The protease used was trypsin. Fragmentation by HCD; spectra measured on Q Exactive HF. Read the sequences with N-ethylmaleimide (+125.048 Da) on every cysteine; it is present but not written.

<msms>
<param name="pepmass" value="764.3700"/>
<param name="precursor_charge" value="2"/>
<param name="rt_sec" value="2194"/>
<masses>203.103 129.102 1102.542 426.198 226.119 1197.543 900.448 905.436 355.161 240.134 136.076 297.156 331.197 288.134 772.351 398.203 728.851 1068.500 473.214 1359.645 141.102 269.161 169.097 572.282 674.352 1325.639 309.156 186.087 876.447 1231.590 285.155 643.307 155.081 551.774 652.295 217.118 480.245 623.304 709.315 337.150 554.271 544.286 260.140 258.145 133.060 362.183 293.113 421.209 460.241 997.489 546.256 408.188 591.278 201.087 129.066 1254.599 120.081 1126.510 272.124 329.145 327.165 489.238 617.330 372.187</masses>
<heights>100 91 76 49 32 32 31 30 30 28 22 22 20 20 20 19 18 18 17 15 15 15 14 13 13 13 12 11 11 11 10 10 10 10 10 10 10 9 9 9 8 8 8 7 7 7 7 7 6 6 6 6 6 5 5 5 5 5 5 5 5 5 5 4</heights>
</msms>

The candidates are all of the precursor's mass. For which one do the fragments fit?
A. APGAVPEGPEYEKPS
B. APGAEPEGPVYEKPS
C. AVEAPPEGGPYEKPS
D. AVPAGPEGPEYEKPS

Best fit: B
Matched b and y ions: 14 for A, 20 for B, 9 for C and 9 for D.

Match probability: 0.99
Ion assignments: 129.066 (int(GA)); 136.076 (Y immonium); 141.102 (a2+); 155.081 (int(PG)); 169.097 (b2+); 201.087 (int(AE)); 203.103 (y2+); 226.119 (b3+); 240.134 (int(EK-H2O)); 258.145 (int(EK)); 269.161 (a4+); 293.113 (int(YE)); 297.156 (b4+); 331.197 (y3+); 355.161 (int(PGAE)); 398.203 (a5+); 408.188 (b5-H2O+); 421.209 (int(YEK)); 426.198 (b5+); 460.241 (y4+); 480.245 (int(PEGPV)); 551.774 (y10++); 617.330 (int(PVYEK)); 623.304 (y5+); 643.307 (y12-NH3++); 652.295 (b7+); 709.315 (b8+); 728.851 (y14++); 876.447 (y8+); 905.436 (b10+); 1068.500 (b11+); 1102.542 (y10+); 1197.543 (b12+); 1231.590 (y11+); 1325.639 (b13+); 1359.645 (y13+)